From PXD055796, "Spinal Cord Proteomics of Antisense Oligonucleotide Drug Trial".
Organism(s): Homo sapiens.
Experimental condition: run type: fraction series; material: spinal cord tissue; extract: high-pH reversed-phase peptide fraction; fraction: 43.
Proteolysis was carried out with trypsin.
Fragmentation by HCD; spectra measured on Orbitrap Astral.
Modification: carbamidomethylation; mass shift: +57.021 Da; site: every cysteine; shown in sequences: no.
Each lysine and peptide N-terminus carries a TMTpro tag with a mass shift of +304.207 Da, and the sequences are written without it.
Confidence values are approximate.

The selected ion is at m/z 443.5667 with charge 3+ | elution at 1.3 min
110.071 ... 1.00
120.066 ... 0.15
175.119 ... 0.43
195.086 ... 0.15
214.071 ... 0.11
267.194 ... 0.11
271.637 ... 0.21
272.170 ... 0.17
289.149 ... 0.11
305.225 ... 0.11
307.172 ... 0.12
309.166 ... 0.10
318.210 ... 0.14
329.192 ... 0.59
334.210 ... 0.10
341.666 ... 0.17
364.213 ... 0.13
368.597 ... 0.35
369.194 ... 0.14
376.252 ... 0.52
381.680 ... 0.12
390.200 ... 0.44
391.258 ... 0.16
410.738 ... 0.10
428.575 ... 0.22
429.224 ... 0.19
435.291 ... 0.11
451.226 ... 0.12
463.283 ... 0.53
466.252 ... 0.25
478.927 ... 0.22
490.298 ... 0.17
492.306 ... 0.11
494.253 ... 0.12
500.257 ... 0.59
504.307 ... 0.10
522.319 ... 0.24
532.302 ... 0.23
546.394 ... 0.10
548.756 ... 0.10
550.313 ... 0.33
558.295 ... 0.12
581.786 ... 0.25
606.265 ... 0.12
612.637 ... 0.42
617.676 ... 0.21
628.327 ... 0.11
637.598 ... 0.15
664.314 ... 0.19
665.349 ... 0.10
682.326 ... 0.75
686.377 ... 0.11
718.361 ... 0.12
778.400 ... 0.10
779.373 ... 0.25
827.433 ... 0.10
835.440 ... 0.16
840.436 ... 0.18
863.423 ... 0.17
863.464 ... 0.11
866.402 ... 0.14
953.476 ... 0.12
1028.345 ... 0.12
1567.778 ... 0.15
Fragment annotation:
immonium H: 110.071
y6: 682.326
y3: 329.192
b2: 463.283
b1: 376.252
y1: 175.119
b3: 550.313
y4: 466.252
y7: 779.373
a3: 522.319
b3-H2O: 532.302
y6-H2O: 664.314
y2: 272.170
y6^2: 341.666
internal-HG: 195.086
y8: 866.402
y7-NH3^2: 381.680
a2: 435.291
y5-H2O^2: 289.149
Proposed peptides:
* ASSPSEHGPR (0.99)
Calculated monoisotopic mass: 1327.6805 Da; Mass error: -1.7 ppm; Share of listed intensity explained: 46%; Cleavages seen: 8 of 9; Taxon: Homo sapiens